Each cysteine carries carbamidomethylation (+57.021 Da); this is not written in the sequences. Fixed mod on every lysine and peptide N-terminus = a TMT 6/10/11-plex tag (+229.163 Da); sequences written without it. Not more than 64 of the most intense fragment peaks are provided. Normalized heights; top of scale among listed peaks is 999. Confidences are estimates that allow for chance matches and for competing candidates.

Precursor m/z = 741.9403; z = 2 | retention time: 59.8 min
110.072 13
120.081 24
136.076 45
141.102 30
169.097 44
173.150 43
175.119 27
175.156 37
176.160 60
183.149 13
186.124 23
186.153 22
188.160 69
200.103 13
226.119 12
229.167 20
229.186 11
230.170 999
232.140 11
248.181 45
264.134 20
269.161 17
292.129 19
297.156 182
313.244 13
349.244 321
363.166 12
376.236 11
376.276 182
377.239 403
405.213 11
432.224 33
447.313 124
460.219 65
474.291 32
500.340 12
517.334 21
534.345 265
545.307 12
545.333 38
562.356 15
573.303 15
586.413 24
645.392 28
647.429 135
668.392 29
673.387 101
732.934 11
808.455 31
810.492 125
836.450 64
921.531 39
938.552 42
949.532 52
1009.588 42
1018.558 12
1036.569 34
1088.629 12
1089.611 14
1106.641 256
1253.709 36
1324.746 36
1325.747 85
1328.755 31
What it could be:
#1 FPAQYLSAK (confidence 99%)
PTMs: only the fixed ones; Elemental formula: C65[13C]8H113N13[15N]2O17; Monoisotopic mass: 1481.8648 Da; Error: +0.8 ppm; Matched intensity: 84%; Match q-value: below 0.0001; Source protein: Phycobilisome rod-core linker polypeptide (Synpcc7942_2030, Q31LK9); Residues the ladder does not order: none
Peaks accounted for: 230.170: cleaved tag, 377.239: b1, 349.244: a1, 534.345: y3, 1106.641: y8, 376.276: y1, 297.156: internal PAQ, 647.429: y4, 810.492: y5, 447.313: y2, 673.387: b4, 460.219: internal PAQY, 836.450: b5, 949.532: b6, 136.076: imm Y, 169.097: internal PA, 938.552: y6, 1009.588: y7, 921.531: y6-NH3, 545.333: b3, 1036.569: b7, 474.291: b2, 808.455: a5, 141.102: internal PA-CO, 645.392: a4, 120.081: imm F, 517.334: a3, 264.134: internal QY-CO, 292.129: internal QY, 573.303: internal PAQYL, 200.103: internal AQ, 1088.629: y8-H2O, 363.166: internal AQY, 1018.558: b7-H2O, 545.307: y8-NH3++, 405.213: internal QYL, 732.934: p-H2O++

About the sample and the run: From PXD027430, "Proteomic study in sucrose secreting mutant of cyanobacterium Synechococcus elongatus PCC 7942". This one is from Synechococcus elongatus PCC 7942 = FACHB-805. Sample conditions: strain: PCC 7942. Protein cleavage by trypsin. Spectra were acquired on Q Exactive HF.